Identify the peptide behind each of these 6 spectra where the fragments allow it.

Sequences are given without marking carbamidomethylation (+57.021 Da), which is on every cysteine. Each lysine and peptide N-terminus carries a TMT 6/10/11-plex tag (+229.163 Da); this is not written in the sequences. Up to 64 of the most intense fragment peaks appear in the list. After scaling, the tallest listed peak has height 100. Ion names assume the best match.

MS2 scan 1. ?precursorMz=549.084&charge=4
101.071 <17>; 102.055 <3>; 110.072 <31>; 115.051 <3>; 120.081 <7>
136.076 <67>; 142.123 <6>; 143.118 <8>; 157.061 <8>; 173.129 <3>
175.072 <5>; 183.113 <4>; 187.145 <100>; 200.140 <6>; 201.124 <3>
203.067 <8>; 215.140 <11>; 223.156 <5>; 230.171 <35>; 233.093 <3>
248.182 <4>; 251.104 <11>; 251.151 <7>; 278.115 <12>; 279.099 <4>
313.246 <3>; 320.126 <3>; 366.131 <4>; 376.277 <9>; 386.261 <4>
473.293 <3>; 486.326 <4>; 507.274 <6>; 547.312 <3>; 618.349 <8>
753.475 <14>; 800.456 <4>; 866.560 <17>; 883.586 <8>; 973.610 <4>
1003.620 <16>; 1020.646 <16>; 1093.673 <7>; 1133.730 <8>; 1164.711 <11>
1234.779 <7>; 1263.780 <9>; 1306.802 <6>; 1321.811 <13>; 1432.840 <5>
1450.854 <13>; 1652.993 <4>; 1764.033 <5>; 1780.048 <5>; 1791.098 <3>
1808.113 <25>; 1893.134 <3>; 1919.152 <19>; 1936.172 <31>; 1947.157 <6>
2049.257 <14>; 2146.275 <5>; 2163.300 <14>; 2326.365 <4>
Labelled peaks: 376.277 [y1 +K]; 547.312 [b3 +M[Oxidation]GL]; 618.349 [b4 +A]; 973.610 [y4-H2O]; 800.456 [b6-H2O]; 102.055 [imm(E)]; 230.171 [whole tag]
Possible identities:
1. M[Oxidation]GLAISLVATEKEK (0.60)

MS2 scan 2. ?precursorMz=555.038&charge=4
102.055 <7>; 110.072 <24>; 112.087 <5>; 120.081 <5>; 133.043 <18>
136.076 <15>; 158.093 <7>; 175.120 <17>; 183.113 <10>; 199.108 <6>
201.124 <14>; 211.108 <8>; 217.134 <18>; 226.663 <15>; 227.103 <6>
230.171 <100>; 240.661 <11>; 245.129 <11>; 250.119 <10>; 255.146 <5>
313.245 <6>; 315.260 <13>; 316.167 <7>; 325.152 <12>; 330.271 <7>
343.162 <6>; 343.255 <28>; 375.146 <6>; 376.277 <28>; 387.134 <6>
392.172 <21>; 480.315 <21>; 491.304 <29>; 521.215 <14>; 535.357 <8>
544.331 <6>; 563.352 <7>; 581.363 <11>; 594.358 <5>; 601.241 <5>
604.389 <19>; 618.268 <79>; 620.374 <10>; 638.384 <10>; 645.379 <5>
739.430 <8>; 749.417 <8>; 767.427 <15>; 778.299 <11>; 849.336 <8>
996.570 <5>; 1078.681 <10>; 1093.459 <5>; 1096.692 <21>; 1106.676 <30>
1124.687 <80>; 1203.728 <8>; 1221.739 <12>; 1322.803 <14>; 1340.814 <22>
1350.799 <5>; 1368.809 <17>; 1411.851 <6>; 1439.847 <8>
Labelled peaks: 175.120 [y1 +R]; 392.172 [y3 +CG]; 521.215 [y4 +E]; 618.268 [y5 +P]; 778.299 [y6 +C]; 849.336 [y7 +A]; 1093.459 [y9 +PF]; 343.255 [b1 +I]; 480.315 [b2 +H]; 240.661 [b2++]; 581.363 [b3 +T]; 638.384 [b4 +G]; 767.427 [b5 +E]; 1124.687 [b6 +K]; 1221.739 [b7 +P]; 1368.809 [b8 +F]; 1439.847 [b9 +A]; 158.093 [y1-NH3]; 375.146 [y3-NH3]; 601.241 [y5-NH3]; 563.352 [b3-H2O]; 620.374 [b4-H2O]; 749.417 [b5-H2O]; 1106.676 [b6-H2O]; 1203.728 [b7-H2O]; 1350.799 [b8-H2O]; 315.260 [a1]; 739.430 [a5]; 1096.692 [a6]; 1340.814 [a8]; 1411.851 [a9]; 199.108 [internal-PE-CO]; 217.134 [internal-PF-CO]; 227.103 [internal-PE]; 245.129 [internal-PF]; 316.167 [internal-PFA]; 387.134 [internal-CPE]; 544.331 [internal-GEK]; 645.379 [internal-TGEK]; 102.055 [imm(E)]; 110.072 [imm(H)]; 112.087 [imm(R-NH3)]; 120.081 [imm(F)]; 133.043 [imm(C(cam))]; 230.171 [whole tag]
Possible identities:
1. IHTGEKPFACPECGR (0.99)
Molecular formula: C90[13C]8H155N25[15N]2O27S2
Calculated monoisotopic mass: 2216.1236 Da
Matched intensity: 77%
From protein: Zinc finger protein 672 (ZNF672, Q499Z4)
Protein's organism: Homo sapiens

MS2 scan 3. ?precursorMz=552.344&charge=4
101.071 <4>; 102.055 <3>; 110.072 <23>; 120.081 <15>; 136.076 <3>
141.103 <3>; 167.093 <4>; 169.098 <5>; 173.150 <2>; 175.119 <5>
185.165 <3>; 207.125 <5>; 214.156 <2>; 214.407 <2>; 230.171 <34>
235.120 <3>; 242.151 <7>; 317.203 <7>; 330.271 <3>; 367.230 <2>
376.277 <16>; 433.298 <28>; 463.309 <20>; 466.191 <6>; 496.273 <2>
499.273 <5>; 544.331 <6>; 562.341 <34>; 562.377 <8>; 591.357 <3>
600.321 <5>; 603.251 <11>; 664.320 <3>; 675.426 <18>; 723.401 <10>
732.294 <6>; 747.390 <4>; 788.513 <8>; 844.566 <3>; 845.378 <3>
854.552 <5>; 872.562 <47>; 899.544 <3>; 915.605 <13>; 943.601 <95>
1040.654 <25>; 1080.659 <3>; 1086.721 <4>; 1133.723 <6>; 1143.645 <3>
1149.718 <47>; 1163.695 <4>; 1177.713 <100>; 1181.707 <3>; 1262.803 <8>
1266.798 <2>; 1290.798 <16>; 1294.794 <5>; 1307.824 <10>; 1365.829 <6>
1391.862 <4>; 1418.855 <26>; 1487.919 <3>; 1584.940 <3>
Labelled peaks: 376.277 [y1 +K]; 433.298 [y2 +G]; 562.341 [y3 +E]; 675.426 [y4 +I]; 788.513 [y5 +L]; 317.203 [b1 +S]; 872.562 [b4 +PTK]; 943.601 [b5 +A]; 1040.654 [b6 +P]; 1177.713 [b7 +H]; 1290.798 [b8 +L]; 1418.855 [b9 +Q]; 544.331 [y3-H2O]; 899.544 [y6-NH3]; 854.552 [b4-H2O]; 844.566 [a4]; 915.605 [a5]; 1149.718 [a7]; 1262.803 [a8]; 141.103 [internal-AP-CO]; 169.098 [internal-AP]; 207.125 [internal-PH-CO]; 214.156 [internal-LQ-CO]; 235.120 [internal-PH]; 242.151 [internal-LQ]; 101.071 [imm(Q)]; 102.055 [imm(E)]; 110.072 [imm(H)]; 230.171 [whole tag]
Possible identities:
1. SPTKAPHLQLIEGK (0.99)
Molecular formula: C92[13C]12H175N22[15N]3O26
Calculated monoisotopic mass: 2205.3454 Da
Matched intensity: 77%
From protein: Band 4.1-like protein 2 (EPB41L2, O43491)
Protein's organism: Homo sapiens

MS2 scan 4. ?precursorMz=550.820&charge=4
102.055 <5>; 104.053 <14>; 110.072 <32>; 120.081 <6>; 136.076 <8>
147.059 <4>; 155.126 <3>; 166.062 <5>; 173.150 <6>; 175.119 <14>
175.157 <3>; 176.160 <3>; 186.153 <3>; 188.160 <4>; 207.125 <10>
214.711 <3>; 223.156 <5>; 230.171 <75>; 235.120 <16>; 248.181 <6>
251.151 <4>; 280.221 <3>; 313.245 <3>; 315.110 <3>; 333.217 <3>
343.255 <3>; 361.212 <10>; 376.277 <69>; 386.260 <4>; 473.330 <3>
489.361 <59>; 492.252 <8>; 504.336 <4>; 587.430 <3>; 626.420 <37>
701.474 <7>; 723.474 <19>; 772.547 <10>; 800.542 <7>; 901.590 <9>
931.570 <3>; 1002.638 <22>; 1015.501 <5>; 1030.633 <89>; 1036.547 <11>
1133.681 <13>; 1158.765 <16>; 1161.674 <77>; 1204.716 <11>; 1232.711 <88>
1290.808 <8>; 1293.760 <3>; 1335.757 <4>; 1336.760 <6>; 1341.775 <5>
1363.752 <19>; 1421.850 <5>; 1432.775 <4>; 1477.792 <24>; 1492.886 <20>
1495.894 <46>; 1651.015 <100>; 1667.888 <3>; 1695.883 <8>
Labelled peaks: 376.277 [y1 +K]; 489.361 [y2 +I]; 626.420 [y3 +H]; 723.474 [y4 +P]; 587.430 [b1 +K]; 701.474 [b2 +N]; 800.542 [b3 +V]; 901.590 [b4 +T]; 1030.633 [b5 +E]; 1161.674 [b6 +M]; 1232.711 [b7 +A]; 1363.752 [b8 +M]; 1477.792 [b9 +N]; 772.547 [a3]; 1002.638 [a5]; 1133.681 [a6]; 1204.716 [a7]; 1335.757 [a8]; 207.125 [internal-PH-CO]; 223.156 [internal-HI-CO]; 235.120 [internal-PH]; 251.151 [internal-HI]; 102.055 [imm(E)]; 104.053 [imm(M)]; 110.072 [imm(H)]; 230.171 [whole tag]; 1336.760 [a8 13C]
Possible identities:
1. KNVTEMAMNPHIK (0.99)
Molecular formula: C88[13C]12H169N22[15N]3O25S2
Calculated monoisotopic mass: 2199.2477 Da
Matched intensity: 68%
From protein: ATP-dependent RNA helicase DDX50 (DDX50, Q9BQ39)
Protein's organism: Homo sapiens

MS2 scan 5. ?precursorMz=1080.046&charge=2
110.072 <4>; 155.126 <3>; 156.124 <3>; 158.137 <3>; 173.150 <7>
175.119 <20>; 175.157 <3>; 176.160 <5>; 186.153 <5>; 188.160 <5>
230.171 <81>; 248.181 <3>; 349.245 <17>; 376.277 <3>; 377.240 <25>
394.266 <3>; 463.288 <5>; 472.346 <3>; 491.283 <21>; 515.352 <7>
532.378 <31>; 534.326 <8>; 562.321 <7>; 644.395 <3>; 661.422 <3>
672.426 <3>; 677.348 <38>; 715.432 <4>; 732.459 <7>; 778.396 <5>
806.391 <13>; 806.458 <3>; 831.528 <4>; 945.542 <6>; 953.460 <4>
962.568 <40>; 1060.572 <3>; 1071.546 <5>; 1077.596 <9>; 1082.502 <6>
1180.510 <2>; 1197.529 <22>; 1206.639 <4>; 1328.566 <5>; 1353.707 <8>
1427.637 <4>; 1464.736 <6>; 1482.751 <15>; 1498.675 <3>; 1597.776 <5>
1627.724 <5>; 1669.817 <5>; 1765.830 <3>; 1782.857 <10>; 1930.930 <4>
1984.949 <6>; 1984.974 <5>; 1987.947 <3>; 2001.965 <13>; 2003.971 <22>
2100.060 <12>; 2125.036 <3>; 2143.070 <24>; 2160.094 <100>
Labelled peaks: 175.119 [y1 +R]; 532.378 [y2 +K]; 661.422 [y3 +E]; 732.459 [y4 +A]; 831.528 [y5 +V]; 962.568 [y6 +M]; 1077.596 [y7 +D]; 1206.639 [y8 +E]; 1353.707 [y9 +F]; 1482.751 [y10 +E]; 1597.776 [y11 +D]; 1782.857 [y13 +NA]; 377.240 [b1 +F]; 491.283 [b2 +N]; 562.321 [b3 +A]; 677.348 [b4 +D]; 806.391 [b5 +E]; 953.460 [b6 +F]; 1082.502 [b7 +E]; 1197.529 [b8 +D]; 1328.566 [b9 +M]; 1427.637 [b10 +V]; 1498.675 [b11 +A]; 1627.724 [b12 +E]; 1984.974 [b13 +K]; 515.352 [y2-NH3]; 644.395 [y3-NH3]; 715.432 [y4-NH3]; 945.542 [y6-NH3]; 1060.572 [y7-NH3]; 1464.736 [y10-H2O]; 1765.830 [y13-NH3]; 1180.510 [b8-NH3]; 349.245 [a1]; 463.288 [a2]; 534.326 [a3]; 778.396 [a5]; 230.171 [whole tag]
Possible identities:
1. FNADEFEDMVAEKR (0.99)
Molecular formula: C89[13C]8H149N21[15N]2O30S
Calculated monoisotopic mass: 2158.0770 Da
Matched intensity: 65%
From protein: Large ribosomal subunit protein uL16 (RPL10, P27635)
Protein's organism: Homo sapiens

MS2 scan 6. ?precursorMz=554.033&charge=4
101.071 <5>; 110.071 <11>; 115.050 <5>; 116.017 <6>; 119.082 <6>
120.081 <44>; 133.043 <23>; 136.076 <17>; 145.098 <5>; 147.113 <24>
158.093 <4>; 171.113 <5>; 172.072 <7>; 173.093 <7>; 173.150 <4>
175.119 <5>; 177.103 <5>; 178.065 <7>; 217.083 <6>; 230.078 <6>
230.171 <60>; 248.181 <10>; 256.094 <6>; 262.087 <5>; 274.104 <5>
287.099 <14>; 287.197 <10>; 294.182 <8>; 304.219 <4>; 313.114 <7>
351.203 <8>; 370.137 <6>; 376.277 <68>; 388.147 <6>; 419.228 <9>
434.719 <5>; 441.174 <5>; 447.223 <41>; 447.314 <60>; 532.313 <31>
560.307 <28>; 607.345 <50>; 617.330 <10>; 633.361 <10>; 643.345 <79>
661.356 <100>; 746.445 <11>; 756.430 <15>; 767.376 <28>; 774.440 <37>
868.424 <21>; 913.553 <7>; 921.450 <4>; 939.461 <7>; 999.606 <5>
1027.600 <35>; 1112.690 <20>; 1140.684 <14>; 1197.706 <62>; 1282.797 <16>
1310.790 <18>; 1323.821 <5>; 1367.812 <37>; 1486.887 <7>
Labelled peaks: 376.277 [y1 +K]; 447.314 [y2 +A]; 607.345 [y3 +C]; 767.376 [y4 +C]; 868.424 [y5 +T]; 434.719 [y5++]; 939.461 [y6 +A]; 447.223 [b2 +GC]; 560.307 [b3 +I]; 661.356 [b4 +T]; 774.440 [b5 +I]; 921.450 [y6-H2O]; 643.345 [b4-H2O]; 756.430 [b5-H2O]; 419.228 [a2]; 532.313 [a3]; 633.361 [a4]; 746.445 [a5]; 115.050 [internal-GG]; 145.098 [internal-TA-CO]; 171.113 [internal-IG]; 172.072 [internal-GGG]; 173.093 [internal-TA]; 217.083 [internal-DT]; 230.078 [internal-GGD]; 256.094 [internal-GDT-H2O]; 262.087 [internal-TC]; 274.104 [internal-GDT]; 287.099 [internal-GGGD]; 133.043 [imm(C(cam))]; 230.171 [whole tag]
Possible identities:
1. GCITIIGGGDTATCCAK (0.99)
Molecular formula: C85[13C]8H159N23[15N]2O30S3
Calculated monoisotopic mass: 2212.1056 Da
Matched intensity: 63%
From protein: Phosphoglycerate kinase 1 (PGK1, P00558)
Protein's organism: Homo sapiens

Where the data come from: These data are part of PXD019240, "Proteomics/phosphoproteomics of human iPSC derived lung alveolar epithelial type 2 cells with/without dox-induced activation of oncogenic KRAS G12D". Sample species: Homo sapiens. Human iPSC-derived alveolar epithelial type 2 cells (iAEC2s) engineered with a doxycycline-inducible oncogenic KRAS G12D cassette were used to model the earliest events of lung adenocarcinoma initiation. Dox-exposed and vehicle-exposed cells were compared by TMT-labelled deep proteomics and phosphoproteomics; all eight samples were pooled in one TMT set, so every run holds both conditions. The digesting enzyme was trypsin. The measurements were made on Q Exactive HF-X. Multiply charged fragments may be listed at their singly charged m/z, since the data were charge-deconvoluted.